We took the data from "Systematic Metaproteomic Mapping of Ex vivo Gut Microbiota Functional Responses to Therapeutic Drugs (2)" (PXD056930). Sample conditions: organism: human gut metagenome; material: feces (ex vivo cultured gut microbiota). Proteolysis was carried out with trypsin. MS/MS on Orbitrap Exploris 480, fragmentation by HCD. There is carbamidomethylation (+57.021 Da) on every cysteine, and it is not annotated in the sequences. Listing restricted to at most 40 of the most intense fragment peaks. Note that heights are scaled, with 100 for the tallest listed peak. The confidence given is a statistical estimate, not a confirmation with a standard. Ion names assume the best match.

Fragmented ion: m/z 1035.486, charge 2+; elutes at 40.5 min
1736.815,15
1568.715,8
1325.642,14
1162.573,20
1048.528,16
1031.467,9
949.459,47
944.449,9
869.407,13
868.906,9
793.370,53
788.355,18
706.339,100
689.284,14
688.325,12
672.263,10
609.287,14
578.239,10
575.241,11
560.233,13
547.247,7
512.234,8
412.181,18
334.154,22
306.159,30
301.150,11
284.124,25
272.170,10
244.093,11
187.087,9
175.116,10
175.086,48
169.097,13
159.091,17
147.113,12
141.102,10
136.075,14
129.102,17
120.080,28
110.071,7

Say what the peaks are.
y1 +K (147.11), y4 +SYD (512.23), y5 +P (609.29), y6 +P (706.34), y7 +S (793.37), y9 +GV (949.46), y10 +V (1048.53), y11 +N (1162.57), y12 +Y (1325.64), y14 +DQ (1568.72), y16 +PA (1736.82), y16++ (868.91), b2 +FW (334.15), y1-H2O (129.10), y6-H2O (688.33), a2 (306.16), internal PA-CO (141.10), internal PA (169.10), internal DQ (244.09), internal PAD (284.12), internal PADQ (412.18), internal PPSYD (560.23), internal PADQY (575.24), internal PADQYN (689.28), Imm-F (120.08), Imm-Y (136.08), Imm-W (159.09), y16++ isotope (869.41)

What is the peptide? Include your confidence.
1) FWPADQYNVGVSPPSYDK (99%)

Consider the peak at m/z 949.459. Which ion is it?
m/z 949.459 is y9: the last 9 residues (GVSPPSYDK), charge 1+.

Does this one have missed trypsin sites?
It has none.

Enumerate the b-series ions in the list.
b2.

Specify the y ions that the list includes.
y1, y4, y5, y6, y7, y9, y10, y11, y12, y14 and y16.